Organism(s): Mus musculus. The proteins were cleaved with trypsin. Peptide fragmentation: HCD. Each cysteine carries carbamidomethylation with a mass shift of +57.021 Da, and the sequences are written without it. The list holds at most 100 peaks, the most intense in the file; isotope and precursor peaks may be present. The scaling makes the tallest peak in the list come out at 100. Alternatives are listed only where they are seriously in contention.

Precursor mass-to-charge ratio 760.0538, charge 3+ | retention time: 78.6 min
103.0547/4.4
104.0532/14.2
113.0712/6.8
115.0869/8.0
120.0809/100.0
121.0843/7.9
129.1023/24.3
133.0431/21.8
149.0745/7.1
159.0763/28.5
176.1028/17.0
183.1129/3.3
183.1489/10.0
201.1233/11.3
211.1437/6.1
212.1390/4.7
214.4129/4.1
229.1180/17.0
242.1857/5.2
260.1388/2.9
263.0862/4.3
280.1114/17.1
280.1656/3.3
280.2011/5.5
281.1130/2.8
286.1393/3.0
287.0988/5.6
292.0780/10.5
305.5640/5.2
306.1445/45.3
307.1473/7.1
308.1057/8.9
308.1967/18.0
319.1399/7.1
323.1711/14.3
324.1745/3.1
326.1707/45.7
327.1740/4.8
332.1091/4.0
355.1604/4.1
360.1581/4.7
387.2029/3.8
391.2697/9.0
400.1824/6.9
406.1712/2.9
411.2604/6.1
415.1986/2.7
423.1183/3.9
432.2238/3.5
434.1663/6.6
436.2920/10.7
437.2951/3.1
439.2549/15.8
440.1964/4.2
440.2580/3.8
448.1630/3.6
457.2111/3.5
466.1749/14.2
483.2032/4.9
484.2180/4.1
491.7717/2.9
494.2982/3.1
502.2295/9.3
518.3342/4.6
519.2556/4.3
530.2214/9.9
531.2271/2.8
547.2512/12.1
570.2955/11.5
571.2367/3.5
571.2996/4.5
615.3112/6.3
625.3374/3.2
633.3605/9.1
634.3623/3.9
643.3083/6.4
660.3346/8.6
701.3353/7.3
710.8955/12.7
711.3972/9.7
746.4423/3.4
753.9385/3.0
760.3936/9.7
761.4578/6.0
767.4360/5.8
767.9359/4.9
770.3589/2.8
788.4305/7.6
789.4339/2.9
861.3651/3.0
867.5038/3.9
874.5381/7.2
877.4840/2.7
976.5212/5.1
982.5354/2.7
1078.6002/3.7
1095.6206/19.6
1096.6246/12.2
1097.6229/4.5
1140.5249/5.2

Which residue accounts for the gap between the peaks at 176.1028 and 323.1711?
Gap: 147.0683 | Match: phenylalanine (F) | Residue mass: 147.0684

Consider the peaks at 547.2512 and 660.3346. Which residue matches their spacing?
Observed 113.0834, residue mass 113.0841, matched to leucine or isoleucine (L/I).

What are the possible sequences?
LDGNFLKPPIPLDLMMCFR(+0.98)
Match confidence: 0.90

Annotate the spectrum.
imm. F: 120.0809
internal PLD: 326.1707
y2-NH3: 306.1445
y1-NH3: 159.0763
imm. C(cam): 133.0431
b10: 1095.6206
internal PPI: 308.1967
internal CF-CO: 280.1114
y1: 176.1028
b2: 229.1180
internal IPLD: 439.2549
y2: 323.1711
imm. M: 104.0532
y3-NH3: 466.1749
b13++: 710.8955
b10 isotope: 1096.6246
b5: 547.2512
internal PLDLM: 570.2955
a2: 201.1233
internal LKPP: 436.2920
internal MC: 292.0780
internal PI-CO: 183.1489
b5-NH3: 530.2214
b13++ isotope: 711.3972
internal PPIPLD: 633.3605
internal CF: 308.1057
b6: 660.3346
imm. F isotope: 121.0843
b7: 788.4305
internal PLDLMM: 701.3353
y2-NH3 isotope: 307.1473
internal GNF: 319.1399
b4: 400.1824
internal DGNF: 434.1663
b6-NH3: 643.3083
internal PI: 211.1437
b14++: 767.4360
internal DGN: 287.0988
internal LK: 242.1857
y3: 483.2032
b14++ isotope: 767.9359
internal PLD isotope: 327.1740
internal DLM: 360.1581
internal PPIPL: 518.3342
b10 2nd isotope: 1097.6229
internal PLDLM isotope: 571.2996
internal MM: 263.0862
a5: 519.2556
internal PPIPLD isotope: 634.3623
internal MMC: 423.1183
internal IPLD isotope: 440.2580
b10-NH3: 1078.6002
internal GNFL: 432.2238
internal LKPP isotope: 437.2951
y2 isotope: 324.1745
b3: 286.1393
b9++: 491.7717
b7 isotope: 789.4339
internal CF-CO isotope: 281.1130
b5-NH3 isotope: 531.2271
b9: 982.5354